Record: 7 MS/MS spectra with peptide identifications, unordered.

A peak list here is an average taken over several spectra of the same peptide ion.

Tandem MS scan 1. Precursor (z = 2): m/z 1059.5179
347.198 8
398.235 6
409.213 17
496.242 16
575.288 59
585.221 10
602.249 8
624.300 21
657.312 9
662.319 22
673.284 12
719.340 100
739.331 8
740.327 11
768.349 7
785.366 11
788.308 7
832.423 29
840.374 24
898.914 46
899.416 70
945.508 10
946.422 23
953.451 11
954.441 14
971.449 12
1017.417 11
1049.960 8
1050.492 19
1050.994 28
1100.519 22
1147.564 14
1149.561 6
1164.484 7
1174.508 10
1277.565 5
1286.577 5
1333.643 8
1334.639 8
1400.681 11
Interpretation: ILGNSGDQWSDLIGSPMATR
Chance of being right: 0.99
Fragment ions:
y3 347.198
y5 575.288
y6 662.319
y7 719.340
y8 832.423
y9 945.508
y11 1147.564
y12 1333.643
y18^2+ 946.422
b4 398.235
b7 657.312
b8 785.366
b9 971.449
b12 1286.577
b8-NH3 768.349
precursor-H2O^2+ 1050.492
precursor-NH3^2+ 1050.994
y12 iso1 1334.639

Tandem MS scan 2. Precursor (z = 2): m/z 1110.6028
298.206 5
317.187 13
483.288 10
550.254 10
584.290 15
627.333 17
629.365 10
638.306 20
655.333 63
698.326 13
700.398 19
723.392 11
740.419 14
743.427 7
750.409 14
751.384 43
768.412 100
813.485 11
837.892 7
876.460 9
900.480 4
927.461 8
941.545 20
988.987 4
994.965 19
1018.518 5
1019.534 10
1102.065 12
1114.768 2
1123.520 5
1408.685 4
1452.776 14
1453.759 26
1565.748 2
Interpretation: LALGDNALPEDGIGAIAAQLAAR
Chance of being right: 0.90
Fragment ions:
y3 317.187
y6 629.365
y7 700.398
y8 813.485
y10 941.545
y15 1452.776
y21^2+ 1018.518
b3 298.206
b6 584.290
b7 655.333
b8 768.412
b7-NH3 638.306
b8-H2O 750.409
b8-NH3 751.384
a7 627.333
a8 740.419
precursor-NH3^2+ 1102.065

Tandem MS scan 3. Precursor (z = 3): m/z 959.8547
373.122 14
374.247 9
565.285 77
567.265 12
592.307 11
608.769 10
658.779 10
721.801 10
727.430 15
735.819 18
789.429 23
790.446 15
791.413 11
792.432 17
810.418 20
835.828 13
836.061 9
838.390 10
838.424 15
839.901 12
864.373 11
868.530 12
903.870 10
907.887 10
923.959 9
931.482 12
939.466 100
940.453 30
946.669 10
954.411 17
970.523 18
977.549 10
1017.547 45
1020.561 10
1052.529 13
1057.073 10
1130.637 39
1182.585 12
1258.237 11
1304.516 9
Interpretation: LFITSQVDILPILNEEITSSVPYTGK
Chance of being right: 0.90
Fragment ions:
y5 565.285
y8 838.424
y9 939.466
y10 1052.529
b3 374.247
b7 789.429
b9 1017.547
b10 1130.637

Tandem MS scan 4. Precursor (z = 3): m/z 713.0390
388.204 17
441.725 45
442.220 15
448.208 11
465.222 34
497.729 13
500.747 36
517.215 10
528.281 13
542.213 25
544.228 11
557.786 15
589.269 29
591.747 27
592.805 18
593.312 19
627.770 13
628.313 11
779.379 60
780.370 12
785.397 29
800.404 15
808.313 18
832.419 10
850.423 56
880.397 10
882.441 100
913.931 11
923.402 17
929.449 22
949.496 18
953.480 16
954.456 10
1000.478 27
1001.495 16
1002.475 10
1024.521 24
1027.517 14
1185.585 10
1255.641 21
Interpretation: KQTEELAEAIAAPPVPSEEK
Chance of being right: 0.90
Fragment ions:
y5 589.269
y7 785.397
y8 882.441
y8^2+ 441.725
y9 953.480
y10 1024.521
b7 800.404
b8 929.449
b8^2+ 465.222
b9 1000.478
b9^2+ 500.747
b11^2+ 592.805
b12 1255.641
b12^2+ 628.313
y8^2+ iso1 442.220
b11^2+ iso1 593.312
b9 iso1 1001.495

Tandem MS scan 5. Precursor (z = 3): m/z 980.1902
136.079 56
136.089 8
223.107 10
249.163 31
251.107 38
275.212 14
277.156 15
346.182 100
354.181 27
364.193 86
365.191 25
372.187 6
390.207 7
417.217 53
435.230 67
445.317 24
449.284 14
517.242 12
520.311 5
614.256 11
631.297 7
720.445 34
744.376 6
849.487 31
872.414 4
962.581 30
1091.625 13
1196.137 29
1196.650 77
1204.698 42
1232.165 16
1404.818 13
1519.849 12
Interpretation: ISYIAPAGQYNLQDTVLELEFQGIKK
Chance of being right: 0.90
Source protein: V-type proton ATPase catalytic subunit A (P49087)
Fragment ions:
y2 275.212
y4 445.317
y6 720.445
y7 849.487
y8 962.581
y9 1091.625
y10 1204.698
y12 1404.818
y13 1519.849
y21^2+ 1196.137
b3 364.193
b3-H2O 346.182
int SY-CO 223.107
int YI-CO 249.163
int SY 251.107
int YI 277.156
int PAGQ 354.181
int LEF 390.207
int SYIA 435.230
int PAGQY 517.242
int PAGQYN 631.297
imm(Y) 136.079
b3 iso1 365.191
y21^2+ iso1 1196.650

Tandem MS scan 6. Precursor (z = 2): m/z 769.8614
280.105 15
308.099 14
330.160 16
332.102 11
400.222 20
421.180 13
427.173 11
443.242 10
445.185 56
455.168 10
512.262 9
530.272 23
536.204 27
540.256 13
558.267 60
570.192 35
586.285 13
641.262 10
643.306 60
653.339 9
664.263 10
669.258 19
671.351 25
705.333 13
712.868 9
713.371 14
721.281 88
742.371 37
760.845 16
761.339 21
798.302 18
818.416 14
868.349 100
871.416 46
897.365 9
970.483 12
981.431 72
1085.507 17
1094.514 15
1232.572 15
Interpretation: LDTDILFGQN(deam)GGC(cam)K
Chance of being right: 0.99
Fragment ions:
y4 421.180
y5 536.204
y6 664.263
y7 721.281
y8 868.349
y9 981.431
y10 1094.514
b3 330.160
b4 445.185
b5 558.267
b6 671.351
b7 818.416
b12 1232.572
b4-H2O 427.173
b5-H2O 540.256
b6-H2O 653.339
a5 530.272
precursor-H2O^2+ 760.845
precursor-NH3^2+ 761.339
int DTD 332.102
int TDIL 443.242

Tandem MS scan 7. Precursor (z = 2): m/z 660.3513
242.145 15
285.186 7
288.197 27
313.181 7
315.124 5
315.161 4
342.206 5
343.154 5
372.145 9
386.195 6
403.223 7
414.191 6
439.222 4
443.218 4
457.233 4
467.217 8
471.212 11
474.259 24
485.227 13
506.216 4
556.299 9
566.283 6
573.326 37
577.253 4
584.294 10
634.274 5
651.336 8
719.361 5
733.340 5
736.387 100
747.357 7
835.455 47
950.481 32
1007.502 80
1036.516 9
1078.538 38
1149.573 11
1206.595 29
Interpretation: IGAAGDVYVADIR
Chance of being right: 0.99
Fragment ions:
y2 288.197
y3 403.223
y4 474.259
y5 573.326
y6 736.387
y7 835.455
y8 950.481
y9 1007.502
y10 1078.538
y11 1149.573
y12 1206.595
b3 242.145
b4 313.181
b6 485.227
b7 584.294
b8 747.357
y3-NH3 386.195
y4-NH3 457.233
y5-NH3 556.299
y6-NH3 719.361
b6-H2O 467.217
b7-H2O 566.283
a4 285.186
precursor-H2O^2+ 651.336
int AAGD 315.124
int AGDV 343.154

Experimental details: The sample originates from Zea mays. Method used for fragmentation: CID.